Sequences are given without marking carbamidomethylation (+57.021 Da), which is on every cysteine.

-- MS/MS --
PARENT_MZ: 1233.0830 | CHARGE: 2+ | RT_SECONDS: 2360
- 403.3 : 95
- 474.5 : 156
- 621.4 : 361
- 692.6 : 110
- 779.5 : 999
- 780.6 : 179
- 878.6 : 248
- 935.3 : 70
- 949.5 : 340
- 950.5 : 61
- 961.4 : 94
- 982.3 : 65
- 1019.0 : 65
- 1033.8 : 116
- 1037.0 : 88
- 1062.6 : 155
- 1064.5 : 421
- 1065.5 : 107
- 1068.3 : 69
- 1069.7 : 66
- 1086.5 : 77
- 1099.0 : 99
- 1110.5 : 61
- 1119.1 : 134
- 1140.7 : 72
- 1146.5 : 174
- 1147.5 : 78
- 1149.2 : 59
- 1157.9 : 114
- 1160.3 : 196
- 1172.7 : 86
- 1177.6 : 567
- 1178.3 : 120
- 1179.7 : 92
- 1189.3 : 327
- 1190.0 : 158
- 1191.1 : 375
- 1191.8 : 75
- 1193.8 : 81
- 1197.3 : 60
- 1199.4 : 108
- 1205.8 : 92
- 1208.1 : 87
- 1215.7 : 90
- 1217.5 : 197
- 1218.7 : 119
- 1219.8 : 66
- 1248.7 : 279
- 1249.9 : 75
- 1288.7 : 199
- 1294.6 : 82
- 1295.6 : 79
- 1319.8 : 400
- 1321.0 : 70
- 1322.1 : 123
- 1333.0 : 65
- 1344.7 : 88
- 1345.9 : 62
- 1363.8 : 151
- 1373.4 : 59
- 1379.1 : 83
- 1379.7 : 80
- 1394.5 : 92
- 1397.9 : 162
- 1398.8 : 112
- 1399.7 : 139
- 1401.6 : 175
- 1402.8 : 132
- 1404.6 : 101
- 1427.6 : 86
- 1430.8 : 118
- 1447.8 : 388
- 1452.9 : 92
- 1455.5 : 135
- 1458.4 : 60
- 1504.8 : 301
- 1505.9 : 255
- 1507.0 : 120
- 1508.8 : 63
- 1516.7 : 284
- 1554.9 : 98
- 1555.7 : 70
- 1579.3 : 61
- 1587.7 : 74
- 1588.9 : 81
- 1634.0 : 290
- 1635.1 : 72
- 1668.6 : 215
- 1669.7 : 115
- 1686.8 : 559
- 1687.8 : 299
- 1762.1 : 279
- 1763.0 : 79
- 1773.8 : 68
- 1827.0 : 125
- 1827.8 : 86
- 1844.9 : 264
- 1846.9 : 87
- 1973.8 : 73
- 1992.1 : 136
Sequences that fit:
1) LDISCDGAEGQAALDAVSAFADIR, secure, 99%
Calculated mass: 2464.1540 Da
Error: -1.0 ppm
Explained intensity: 61%
Bond coverage: 18 of 23
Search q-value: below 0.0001
Protein's organism: Eubacterium limosum
Neutral mass: 2464.151 Da
Order not shown by the fragments: L1-D2, C5-D6, G7-A8, D22-R24
Fragment matches: 403.3 [y(3)]; 474.5 [y(4)]; 621.4 [y(5)]; 779.5 [y(7)]; 780.6 [y(7) M+1]; 878.6 [y(8)]; 949.5 [y(9)]; 950.5 [y(9) M+1]; 961.4 [b(9)]; 1019.0 [y(20)²⁺]; 1062.6 [y(21)²⁺]; 1064.5 [y(10)]; 1065.5 [y(10) M+1]; 1119.1 [y(22)²⁺]; 1146.5 [b(11)]; 1147.5 [b(11) M+1]; 1177.6 [y(11)]; 1217.5 [b(12)]; 1218.7 [b(12) M+1]; 1248.7 [y(12)]; 1249.9 [y(12) M+1]; 1288.7 [b(13)]; 1319.8 [y(13)]; 1401.6 [b(14)]; 1402.8 [b(14) M+1]; 1430.8 [y(14)-NH3]; 1447.8 [y(14)]; 1504.8 [y(15)]; 1505.9 [y(15) M+1]; 1516.7 [b(15)]; 1587.7 [b(16)]; 1634.0 [y(16)]; 1635.1 [y(16) M+1]; 1686.8 [b(17)]; 1687.8 [b(17) M+1]; 1762.1 [y(18)]; 1763.0 [y(18) M+1]; 1773.8 [b(18)]; 1827.0 [b(19)-H2O]; 1844.9 [b(19)]; 1973.8 [b(20)-H2O]; 1992.1 [b(20)]

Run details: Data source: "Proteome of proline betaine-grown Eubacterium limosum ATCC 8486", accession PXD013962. Organism(s): Eubacterium limosum. Cleaved with trypsin. Spectra from Orbitrap Fusion. Low-resolution MS/MS; allow 0.5 m/z on fragment masses.